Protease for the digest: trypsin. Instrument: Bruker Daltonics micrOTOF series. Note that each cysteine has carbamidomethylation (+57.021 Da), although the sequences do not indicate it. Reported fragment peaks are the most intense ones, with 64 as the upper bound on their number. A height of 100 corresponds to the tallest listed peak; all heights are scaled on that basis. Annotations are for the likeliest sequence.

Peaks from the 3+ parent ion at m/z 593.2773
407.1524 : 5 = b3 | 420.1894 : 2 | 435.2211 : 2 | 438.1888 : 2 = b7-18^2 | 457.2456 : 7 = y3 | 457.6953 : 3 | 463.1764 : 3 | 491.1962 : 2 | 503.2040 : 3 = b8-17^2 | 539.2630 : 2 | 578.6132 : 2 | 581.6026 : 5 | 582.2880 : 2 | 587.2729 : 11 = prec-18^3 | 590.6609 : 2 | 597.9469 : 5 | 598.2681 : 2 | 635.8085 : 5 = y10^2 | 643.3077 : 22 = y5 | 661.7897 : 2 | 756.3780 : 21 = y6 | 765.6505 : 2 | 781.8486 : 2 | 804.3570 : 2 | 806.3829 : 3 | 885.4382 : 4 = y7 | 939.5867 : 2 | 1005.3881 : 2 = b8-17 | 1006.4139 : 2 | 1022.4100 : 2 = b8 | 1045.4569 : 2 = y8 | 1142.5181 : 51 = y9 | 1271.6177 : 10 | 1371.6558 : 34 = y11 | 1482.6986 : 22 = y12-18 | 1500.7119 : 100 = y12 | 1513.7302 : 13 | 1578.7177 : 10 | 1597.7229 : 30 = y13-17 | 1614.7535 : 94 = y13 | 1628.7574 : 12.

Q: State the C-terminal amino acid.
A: Lysine (K)

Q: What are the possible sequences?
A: {"YNETKPCELADYFK": "very high"}